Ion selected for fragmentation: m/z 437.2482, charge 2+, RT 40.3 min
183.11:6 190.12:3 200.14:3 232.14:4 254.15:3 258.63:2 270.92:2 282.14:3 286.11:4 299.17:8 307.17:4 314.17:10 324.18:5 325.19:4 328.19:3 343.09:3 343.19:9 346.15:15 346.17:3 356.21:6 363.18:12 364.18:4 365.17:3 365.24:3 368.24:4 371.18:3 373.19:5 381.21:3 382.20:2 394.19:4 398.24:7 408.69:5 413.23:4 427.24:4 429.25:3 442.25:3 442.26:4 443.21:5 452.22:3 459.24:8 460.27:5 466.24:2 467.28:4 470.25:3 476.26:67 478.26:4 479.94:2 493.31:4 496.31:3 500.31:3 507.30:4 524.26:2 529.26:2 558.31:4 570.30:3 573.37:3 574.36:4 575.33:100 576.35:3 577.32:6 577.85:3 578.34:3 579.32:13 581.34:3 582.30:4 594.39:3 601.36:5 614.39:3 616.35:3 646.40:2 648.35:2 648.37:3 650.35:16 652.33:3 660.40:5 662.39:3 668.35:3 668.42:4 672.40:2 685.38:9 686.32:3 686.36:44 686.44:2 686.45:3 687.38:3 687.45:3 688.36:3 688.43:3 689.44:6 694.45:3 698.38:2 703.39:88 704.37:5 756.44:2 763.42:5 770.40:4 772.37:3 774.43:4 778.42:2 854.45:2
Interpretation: GLQVLMGR
Match confidence: firm
Mods: none
Molecular formula: C37H68N12O10S
Backbone bonds with an ion: 5 of 7
Order not shown by the fragments: G1-L2, G7-R8
Explained peaks: 232.14 y_2; 282.14 b_3-NH3; 299.17 b_3; 346.15 y_3-NH3; 363.18 y_3; 381.21 b_4-NH3; 398.24 b_4; 459.24 y_4-NH3; 476.26 y_4; 493.31 b_5-H2O; 558.31 y_5-NH3; 575.33 y_5; 686.36 y_6-NH3; 703.39 y_6

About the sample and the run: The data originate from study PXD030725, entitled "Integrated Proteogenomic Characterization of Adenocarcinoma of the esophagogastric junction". In terms of species, the sample is from Homo sapiens. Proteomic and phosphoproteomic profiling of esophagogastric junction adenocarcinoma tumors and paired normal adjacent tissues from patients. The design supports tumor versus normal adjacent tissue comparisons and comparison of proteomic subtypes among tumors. Tissue ground under liquid nitrogen, lysed, TCA precipitated, trypsin digested; phosphopeptides enriched by IMAC; nanoElute reversed-phase gradient, timsTOF Pro in PASEF mode. Conditions of this sample: material: esophagogastric junction tissue. Digestion was done with trypsin.